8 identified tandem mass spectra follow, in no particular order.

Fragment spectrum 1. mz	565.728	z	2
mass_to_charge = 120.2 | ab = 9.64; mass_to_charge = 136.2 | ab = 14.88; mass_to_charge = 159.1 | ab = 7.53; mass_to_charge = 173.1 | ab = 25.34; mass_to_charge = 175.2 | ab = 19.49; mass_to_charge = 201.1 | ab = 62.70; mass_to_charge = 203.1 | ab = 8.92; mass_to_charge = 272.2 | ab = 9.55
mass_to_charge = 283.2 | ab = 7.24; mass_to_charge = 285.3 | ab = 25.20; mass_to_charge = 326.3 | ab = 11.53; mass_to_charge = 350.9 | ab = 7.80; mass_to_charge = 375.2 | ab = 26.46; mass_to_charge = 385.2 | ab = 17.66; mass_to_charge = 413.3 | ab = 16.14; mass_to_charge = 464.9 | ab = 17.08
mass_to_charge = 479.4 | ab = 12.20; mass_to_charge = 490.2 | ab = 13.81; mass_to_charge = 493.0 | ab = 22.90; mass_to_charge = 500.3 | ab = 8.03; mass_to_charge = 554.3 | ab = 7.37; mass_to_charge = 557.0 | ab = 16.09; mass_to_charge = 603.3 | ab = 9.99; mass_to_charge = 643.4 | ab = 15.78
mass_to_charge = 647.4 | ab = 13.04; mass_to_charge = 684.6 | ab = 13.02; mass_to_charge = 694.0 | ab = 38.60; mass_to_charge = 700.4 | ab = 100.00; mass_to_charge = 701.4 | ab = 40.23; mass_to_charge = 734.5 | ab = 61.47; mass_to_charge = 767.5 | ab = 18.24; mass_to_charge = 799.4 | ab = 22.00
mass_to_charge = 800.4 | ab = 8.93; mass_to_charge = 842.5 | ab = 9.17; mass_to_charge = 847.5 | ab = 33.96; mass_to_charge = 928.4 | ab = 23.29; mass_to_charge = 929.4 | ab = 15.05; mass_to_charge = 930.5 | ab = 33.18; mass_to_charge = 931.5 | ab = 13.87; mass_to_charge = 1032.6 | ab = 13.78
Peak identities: 175.2 (a2), 203.1 (b2), 350.9 (y5 2+), 375.2 (y2), 413.3 (b3-H2O), 464.9 (y6 2+), 490.2 (y3), 557.0 (p-H2O 2+), 603.3 (y4), 700.4 (y5), 701.4 (y5 isotope), 928.4 (y6), 929.4 (y6 isotope)
ID: DSC[+125.0477]PLDC[+125.0477]K - 90%

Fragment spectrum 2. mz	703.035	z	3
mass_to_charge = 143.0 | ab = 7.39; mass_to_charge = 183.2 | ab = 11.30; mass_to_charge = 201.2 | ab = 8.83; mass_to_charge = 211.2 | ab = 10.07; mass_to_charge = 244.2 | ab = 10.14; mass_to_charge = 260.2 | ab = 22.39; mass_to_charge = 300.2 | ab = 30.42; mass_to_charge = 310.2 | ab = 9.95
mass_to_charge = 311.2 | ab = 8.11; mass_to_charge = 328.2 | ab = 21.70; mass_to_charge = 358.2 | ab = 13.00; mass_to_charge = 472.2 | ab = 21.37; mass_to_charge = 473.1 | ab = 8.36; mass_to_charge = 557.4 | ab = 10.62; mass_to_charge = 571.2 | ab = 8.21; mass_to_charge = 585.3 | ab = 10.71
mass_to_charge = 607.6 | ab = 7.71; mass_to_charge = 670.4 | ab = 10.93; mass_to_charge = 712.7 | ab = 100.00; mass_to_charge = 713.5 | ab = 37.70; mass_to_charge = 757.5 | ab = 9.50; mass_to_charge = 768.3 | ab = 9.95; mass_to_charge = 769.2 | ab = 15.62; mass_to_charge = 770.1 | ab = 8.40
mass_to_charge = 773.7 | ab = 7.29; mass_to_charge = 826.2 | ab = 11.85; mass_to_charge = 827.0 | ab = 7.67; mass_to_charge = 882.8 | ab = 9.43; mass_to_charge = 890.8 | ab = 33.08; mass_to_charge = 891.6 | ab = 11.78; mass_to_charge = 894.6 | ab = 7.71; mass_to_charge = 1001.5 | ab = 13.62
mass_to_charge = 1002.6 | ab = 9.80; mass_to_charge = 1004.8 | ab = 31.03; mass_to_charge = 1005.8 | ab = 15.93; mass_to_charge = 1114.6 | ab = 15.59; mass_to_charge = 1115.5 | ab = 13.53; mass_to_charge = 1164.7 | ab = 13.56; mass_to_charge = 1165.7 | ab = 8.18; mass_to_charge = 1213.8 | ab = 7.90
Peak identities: 260.2 (y2), 300.2 (a2), 310.2 (b2-H2O), 328.2 (b2), 358.2 (y3-NH3), 571.2 (b4), 585.3 (y5-NH3), 607.6 (y10 2+), 670.4 (y16 3+), 712.7 (y12 2+), 769.2 (y13 2+), 773.7 (y7), 826.2 (y14 2+), 890.8 (y15 2+), 894.6 (b7), 1001.5 (y8), 1002.6 (y8 isotope), 1004.8 (y16 2+), 1114.6 (y9), 1115.5 (y9 isotope), 1213.8 (y10)
ID: VC[+125.0477]ENIPIVLC[+125.0477]GNKVDIK - 90%

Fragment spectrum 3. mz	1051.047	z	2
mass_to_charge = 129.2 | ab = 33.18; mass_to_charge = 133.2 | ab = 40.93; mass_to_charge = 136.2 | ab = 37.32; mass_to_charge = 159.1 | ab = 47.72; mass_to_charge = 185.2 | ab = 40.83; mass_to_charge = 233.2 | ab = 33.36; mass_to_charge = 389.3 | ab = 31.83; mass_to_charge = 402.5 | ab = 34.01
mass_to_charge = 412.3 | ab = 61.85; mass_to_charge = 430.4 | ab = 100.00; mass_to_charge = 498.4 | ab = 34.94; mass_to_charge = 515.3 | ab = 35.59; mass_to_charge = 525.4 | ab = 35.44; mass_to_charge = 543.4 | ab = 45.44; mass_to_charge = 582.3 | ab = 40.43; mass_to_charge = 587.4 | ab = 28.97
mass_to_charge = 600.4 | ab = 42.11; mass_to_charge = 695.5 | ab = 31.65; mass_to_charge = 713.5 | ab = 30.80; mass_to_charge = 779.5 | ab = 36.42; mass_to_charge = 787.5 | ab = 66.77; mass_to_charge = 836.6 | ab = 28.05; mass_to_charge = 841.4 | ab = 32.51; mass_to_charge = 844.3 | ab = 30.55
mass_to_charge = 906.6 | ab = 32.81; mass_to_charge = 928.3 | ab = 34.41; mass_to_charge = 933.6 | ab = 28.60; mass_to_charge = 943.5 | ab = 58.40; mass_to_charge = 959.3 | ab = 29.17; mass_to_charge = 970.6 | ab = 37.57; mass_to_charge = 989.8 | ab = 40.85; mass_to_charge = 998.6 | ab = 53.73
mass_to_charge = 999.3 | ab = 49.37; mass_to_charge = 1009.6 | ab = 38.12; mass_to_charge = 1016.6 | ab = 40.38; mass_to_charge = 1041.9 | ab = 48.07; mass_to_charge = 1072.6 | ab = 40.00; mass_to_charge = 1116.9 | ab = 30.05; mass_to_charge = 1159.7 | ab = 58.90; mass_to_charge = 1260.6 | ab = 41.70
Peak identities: 129.2 (y1-H2O), 412.3 (b5-H2O), 430.4 (b5), 525.4 (b6-H2O), 543.4 (b6), 582.3 (b7-H2O), 600.4 (b7), 695.5 (b8-H2O), 713.5 (b8), 787.5 (y6), 836.6 (y15 2+), 841.4 (b9), 943.5 (y8), 1041.9 (p-H2O 2+), 1072.6 (y9), 1159.7 (y10), 1260.6 (y11)
ID: LGSTAIGIQTSEGVC[+125.0477]LAVEK - 90%

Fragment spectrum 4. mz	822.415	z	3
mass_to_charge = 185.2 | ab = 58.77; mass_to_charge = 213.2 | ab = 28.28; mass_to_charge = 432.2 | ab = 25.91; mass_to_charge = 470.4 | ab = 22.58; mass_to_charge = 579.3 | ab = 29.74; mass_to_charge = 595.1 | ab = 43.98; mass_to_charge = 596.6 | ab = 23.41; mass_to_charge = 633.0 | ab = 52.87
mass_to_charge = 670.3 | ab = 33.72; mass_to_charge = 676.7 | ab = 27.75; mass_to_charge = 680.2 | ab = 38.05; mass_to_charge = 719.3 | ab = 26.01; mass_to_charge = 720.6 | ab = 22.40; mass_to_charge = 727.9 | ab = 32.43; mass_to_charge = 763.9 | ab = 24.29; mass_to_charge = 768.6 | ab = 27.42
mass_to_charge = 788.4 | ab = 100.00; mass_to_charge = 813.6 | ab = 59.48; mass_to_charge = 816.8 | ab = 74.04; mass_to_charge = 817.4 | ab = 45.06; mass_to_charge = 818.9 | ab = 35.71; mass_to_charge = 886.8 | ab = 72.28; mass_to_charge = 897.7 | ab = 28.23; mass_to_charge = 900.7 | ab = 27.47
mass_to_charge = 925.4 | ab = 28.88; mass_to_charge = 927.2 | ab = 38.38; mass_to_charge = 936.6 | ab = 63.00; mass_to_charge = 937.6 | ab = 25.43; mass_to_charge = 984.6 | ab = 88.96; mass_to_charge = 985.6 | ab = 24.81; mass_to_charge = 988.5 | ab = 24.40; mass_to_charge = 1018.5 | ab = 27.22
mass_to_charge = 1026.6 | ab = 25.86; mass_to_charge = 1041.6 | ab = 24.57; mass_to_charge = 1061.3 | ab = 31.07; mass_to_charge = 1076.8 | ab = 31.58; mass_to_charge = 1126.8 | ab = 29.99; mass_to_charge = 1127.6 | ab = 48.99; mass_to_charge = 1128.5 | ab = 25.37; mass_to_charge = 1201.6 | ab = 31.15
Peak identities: 432.2 (y3), 595.1 (y4), 633.0 (y10 2+), 670.3 (b12 2+), 720.6 (b13 2+), 816.8 (p-H2O 3+), 886.8 (b16 2+), 927.2 (b17-H2O 2+), 1026.6 (y8), 1127.6 (y9), 1128.5 (y9 isotope), 1201.6 (b11)
ID: RTELFIAAEGIHTGQFVYC[+125.0477]GK - 85%

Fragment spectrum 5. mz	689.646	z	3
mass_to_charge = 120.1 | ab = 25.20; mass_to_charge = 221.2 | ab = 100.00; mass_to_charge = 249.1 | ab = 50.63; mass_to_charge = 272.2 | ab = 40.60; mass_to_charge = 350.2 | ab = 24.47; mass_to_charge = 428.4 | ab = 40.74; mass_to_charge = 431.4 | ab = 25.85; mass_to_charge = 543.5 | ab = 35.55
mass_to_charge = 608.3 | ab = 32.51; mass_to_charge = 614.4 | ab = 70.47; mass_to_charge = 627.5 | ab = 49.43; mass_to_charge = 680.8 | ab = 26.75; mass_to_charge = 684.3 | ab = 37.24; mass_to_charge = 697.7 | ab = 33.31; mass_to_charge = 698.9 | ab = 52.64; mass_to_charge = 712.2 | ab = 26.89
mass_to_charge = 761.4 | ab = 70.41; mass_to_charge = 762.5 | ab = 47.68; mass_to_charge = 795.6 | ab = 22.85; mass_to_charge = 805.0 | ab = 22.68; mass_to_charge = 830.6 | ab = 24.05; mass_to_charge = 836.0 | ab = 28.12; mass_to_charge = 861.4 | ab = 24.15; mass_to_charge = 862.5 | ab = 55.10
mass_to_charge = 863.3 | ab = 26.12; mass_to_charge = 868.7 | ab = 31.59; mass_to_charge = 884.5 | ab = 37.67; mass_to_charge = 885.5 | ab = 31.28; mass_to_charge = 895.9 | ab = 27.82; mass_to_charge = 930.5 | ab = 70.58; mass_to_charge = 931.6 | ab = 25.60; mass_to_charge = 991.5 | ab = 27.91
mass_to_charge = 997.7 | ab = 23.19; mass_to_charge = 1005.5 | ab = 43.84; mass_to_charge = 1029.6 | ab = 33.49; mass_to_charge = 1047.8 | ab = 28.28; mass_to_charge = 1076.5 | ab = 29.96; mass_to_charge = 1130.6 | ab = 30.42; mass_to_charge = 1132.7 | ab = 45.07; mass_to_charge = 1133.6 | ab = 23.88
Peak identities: 120.1 (immonium F), 272.2 (y2), 428.4 (y4), 543.5 (y5), 608.3 (b4), 614.4 (y6), 761.4 (y7), 862.5 (y8), 863.3 (y8 isotope), 991.5 (y9), 1005.5 (b9), 1076.5 (b10)
ID: HLC[+125.0477]EPGADGAETFADGVPR - 90%

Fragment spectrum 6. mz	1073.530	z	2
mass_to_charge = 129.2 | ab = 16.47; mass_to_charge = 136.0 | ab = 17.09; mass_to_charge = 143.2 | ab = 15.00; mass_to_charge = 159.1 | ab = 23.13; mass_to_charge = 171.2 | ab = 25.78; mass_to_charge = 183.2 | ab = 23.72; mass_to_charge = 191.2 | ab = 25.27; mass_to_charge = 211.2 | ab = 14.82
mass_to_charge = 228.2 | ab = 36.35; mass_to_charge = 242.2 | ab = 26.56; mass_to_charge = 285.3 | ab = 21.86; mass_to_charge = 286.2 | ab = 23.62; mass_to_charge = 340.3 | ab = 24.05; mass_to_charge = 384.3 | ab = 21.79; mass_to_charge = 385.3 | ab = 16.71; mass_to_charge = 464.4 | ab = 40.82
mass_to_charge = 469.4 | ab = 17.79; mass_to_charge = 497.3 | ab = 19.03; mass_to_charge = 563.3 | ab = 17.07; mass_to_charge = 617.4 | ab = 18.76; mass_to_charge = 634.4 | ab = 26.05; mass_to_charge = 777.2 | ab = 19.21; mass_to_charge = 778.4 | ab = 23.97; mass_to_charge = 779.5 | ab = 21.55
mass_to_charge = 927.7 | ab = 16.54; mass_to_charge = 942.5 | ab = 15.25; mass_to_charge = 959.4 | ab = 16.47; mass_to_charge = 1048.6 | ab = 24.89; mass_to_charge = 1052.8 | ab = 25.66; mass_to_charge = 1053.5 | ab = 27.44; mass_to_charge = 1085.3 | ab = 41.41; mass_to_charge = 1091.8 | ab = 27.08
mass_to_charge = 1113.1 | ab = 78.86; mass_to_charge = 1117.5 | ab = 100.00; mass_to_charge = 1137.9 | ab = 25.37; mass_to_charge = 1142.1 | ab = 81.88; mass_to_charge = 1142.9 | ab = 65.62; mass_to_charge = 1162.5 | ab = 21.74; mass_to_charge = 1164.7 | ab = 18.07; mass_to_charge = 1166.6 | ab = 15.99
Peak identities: 129.2 (b2), 211.2 (b3-NH3), 228.2 (b3), 384.3 (b5), 464.4 (y4), 469.4 (a6), 497.3 (b6), 563.3 (y5), 617.4 (y6-NH3), 634.4 (y6), 1048.6 (y9), 1162.5 (y10)
ID: GAVVGIDLGTTNSC[+125.0477]VAVMEGK - 90%

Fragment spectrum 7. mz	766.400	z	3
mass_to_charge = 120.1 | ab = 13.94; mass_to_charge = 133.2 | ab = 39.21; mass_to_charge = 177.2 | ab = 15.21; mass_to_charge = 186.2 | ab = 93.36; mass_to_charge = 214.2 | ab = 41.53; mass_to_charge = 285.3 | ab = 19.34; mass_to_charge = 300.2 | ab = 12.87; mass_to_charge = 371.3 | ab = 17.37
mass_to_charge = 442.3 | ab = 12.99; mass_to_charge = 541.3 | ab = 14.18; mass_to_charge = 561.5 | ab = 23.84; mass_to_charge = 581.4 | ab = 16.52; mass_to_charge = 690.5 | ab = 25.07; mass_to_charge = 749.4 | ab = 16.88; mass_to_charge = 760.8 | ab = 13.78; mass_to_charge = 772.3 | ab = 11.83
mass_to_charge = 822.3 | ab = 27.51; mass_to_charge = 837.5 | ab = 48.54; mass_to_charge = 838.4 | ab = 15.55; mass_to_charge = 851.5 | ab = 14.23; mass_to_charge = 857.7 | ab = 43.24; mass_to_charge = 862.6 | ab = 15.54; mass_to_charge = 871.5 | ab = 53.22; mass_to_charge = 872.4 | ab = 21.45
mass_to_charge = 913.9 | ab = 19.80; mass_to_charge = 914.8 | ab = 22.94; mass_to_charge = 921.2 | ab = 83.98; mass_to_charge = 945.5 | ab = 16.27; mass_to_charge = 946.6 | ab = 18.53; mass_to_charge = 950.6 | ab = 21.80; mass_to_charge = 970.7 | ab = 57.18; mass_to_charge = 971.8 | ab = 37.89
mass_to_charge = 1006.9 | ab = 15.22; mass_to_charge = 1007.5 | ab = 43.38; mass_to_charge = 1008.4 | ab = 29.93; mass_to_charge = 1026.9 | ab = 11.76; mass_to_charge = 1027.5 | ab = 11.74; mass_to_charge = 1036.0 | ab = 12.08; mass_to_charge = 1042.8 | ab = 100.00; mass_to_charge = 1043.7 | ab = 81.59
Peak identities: 186.2 (a2 or y2-H2O), 214.2 (b2), 285.3 (b3), 772.3 (y13 2+), 822.3 (y14 2+), 857.7 (y15 2+), 862.6 (b16 2+), 913.9 (y16 2+), 945.5 (y9), 1006.9 (y18 2+), 1042.8 (y19 2+)
ID: NVAADIAVQLC[+125.0477]ESVANKLEGK - 90%

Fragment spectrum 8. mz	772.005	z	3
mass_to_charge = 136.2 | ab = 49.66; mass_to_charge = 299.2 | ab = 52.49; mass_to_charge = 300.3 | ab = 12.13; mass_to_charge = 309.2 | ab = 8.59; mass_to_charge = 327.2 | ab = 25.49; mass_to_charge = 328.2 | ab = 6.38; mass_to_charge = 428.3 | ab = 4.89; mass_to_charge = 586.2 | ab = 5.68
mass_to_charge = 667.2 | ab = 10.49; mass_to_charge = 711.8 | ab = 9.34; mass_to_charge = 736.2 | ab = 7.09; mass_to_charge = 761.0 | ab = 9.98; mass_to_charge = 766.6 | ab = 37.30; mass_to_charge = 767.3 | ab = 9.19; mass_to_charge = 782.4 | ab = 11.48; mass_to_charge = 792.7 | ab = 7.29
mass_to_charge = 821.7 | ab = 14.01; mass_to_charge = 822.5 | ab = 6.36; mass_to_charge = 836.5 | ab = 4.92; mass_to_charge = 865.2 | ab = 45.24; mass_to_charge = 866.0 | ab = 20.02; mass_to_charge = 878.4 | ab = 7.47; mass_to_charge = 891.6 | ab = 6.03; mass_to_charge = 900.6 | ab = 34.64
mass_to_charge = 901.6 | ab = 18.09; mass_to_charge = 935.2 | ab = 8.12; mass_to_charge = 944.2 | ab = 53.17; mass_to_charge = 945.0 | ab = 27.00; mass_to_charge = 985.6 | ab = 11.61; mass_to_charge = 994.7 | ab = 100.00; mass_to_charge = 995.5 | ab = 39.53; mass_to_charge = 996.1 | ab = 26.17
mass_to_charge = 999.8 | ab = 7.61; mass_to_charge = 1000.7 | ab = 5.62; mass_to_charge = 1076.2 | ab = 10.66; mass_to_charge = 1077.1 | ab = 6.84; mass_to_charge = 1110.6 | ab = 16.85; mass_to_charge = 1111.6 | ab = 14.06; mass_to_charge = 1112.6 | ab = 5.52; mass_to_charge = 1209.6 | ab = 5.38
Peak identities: 136.2 (immonium Y), 299.2 (a2), 309.2 (b2-H2O), 327.2 (b2), 428.3 (b3), 586.2 (b5), 667.2 (y4), 711.8 (y18-H2O 3+), 767.3 (b14 2+), 782.4 (y5), 792.7 (y12 2+), 821.7 (y13 2+), 865.2 (y14 2+), 891.6 (y15-H2O 2+), 900.6 (y15 2+), 935.2 (y16-H2O 2+), 944.2 (y16 2+), 985.6 (y17-H2O 2+), 994.7 (y17 2+), 1076.2 (y18 2+), 1110.6 (y8), 1111.6 (y8 isotope), 1209.6 (y9)
ID: YYTSASGDEMVSLKDYC[+125.0477]TR - 90%

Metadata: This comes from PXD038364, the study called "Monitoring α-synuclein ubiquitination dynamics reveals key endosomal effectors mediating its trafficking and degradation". The sample was taken from Homo sapiens. Digestion of the proteins employed trypsin. Fragment m/z values are accurate only to about 0.5.